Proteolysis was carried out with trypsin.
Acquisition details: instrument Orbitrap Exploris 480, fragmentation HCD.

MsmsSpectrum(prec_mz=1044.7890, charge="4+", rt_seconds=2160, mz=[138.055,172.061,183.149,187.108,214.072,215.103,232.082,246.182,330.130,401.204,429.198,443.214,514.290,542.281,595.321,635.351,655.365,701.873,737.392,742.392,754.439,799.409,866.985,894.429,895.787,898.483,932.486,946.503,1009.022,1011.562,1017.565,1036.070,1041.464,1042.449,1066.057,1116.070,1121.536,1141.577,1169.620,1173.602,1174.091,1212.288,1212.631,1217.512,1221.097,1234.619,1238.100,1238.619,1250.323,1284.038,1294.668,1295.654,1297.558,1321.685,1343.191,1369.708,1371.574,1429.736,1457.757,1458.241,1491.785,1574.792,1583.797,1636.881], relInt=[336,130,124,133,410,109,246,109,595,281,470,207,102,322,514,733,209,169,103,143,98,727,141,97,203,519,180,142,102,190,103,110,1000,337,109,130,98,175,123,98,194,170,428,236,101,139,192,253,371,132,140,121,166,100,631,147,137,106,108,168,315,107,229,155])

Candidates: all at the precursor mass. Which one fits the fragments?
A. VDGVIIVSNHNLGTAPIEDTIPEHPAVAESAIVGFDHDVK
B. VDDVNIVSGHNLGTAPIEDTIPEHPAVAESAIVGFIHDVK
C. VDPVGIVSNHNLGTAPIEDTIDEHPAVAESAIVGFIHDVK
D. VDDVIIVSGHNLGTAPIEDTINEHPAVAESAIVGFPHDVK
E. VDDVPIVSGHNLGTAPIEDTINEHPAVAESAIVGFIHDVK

D, that is, VDDVIIVSGHNLGTAPIEDTINEHPAVAESAIVGFPHDVK.

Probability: 99%
Peak assignments:
- a2, 187.11
- b2, 215.10
- y2, 246.18
- b3, 330.13
- a4, 401.20
- b4, 429.20
- internal DDVI, 443.21
- a5, 514.29
- b5, 542.28
- y5, 595.32
- b6, 655.37
- b14-H2O++, 701.87
- b15-H2O++, 737.39
- y6, 742.39
- b7, 754.44
- y7, 799.41
- y25+++, 895.79
- b9, 898.48
- y19++, 1009.02
- y9, 1011.56
- y21++, 1116.07
- y33+++, 1141.58
- y11, 1169.62
- y22++, 1173.60
- y35+++, 1212.29
- y35+++ 13C, 1212.63
- y23++, 1238.10
- y24++, 1294.67
- y25++, 1343.19
- y13, 1369.71
- y28++, 1457.76
- b15, 1491.79
- b31-NH3++, 1574.79
- y16, 1636.88